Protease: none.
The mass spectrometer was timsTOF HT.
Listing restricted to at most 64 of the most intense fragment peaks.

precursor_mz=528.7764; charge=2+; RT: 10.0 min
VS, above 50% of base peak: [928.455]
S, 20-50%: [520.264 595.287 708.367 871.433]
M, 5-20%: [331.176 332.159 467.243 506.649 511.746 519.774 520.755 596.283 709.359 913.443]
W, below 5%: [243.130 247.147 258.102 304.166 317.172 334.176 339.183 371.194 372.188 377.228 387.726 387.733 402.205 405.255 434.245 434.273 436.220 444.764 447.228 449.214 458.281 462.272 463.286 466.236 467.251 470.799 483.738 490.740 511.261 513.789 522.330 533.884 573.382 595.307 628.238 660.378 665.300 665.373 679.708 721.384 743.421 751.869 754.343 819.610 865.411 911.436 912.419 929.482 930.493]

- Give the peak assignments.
  595.287 (y4), 708.367 (y5 +L), 871.433 (y6 +Y), 436.220 (y6²⁺), 928.455 (y7 +G), 462.272 (b4), 449.214 (y3-NH3), 911.436 (y7-NH3), 331.176 (b3-H2O), 332.159 (b3-NH3), 865.411 (b7-NH3), 519.774 (precursor-H2O²⁺), 520.264 (precursor-NH3²⁺), 334.176 (internal GYL), 371.194 (internal LEQ)

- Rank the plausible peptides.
  KGYLEQYR (confident, 99%)

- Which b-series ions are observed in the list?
  b4.

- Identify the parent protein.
  Svs2 protein (Semg1, Q3B802), residues 337 to 344 (shared; other genes: 1).